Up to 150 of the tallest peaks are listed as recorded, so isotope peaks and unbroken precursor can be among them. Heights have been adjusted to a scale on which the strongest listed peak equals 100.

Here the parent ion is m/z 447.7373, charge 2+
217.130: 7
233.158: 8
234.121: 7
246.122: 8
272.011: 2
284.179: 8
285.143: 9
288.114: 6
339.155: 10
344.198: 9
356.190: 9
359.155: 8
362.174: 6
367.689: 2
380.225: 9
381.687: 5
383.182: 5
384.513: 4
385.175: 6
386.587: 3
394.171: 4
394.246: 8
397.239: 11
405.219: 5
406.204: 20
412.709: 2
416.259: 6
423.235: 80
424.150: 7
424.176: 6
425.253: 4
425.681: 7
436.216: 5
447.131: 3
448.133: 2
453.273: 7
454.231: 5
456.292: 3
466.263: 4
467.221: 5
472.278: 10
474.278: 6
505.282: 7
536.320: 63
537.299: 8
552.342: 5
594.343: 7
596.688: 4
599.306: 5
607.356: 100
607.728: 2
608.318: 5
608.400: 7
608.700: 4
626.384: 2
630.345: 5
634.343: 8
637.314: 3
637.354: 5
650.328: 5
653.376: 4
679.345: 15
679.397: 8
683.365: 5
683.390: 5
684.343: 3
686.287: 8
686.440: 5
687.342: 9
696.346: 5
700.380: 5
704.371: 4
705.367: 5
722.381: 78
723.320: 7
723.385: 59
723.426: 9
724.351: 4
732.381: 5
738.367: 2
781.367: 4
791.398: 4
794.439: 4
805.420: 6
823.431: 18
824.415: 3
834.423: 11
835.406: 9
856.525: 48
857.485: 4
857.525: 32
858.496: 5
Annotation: y3 +TFR at 423.24, y4 +L at 536.32, y5 +A at 607.36, y6 +D at 722.38, y7 +T at 823.43, b4 at 359.16, y3-H2O at 405.22, y3-NH3 at 406.20, y6-H2O at 704.37, y7-H2O at 805.42, b5-H2O at 454.23, y6 13C at 723.39
Sequences that fit: {"ATDALTFR": "99%"}
PTMs: none
Calculated mass: 893.4607 Da
Precursor mass error: -0.7 ppm
Bonds covered: 5 of 7
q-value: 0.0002
From protein: TonB-dependent receptor (CCNA_00615, A0A0H3C5V2)
Residues: 659-666
Taxon: Caulobacter vibrioides

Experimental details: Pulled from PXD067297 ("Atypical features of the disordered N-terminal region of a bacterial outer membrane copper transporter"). Organism of origin: Caulobacter vibrioides NA1000. Experimental condition: strain: NA1000; medium: PYE. Protein cleavage by trypsin. The experiment used timsTOF Pro as its mass spectrometer.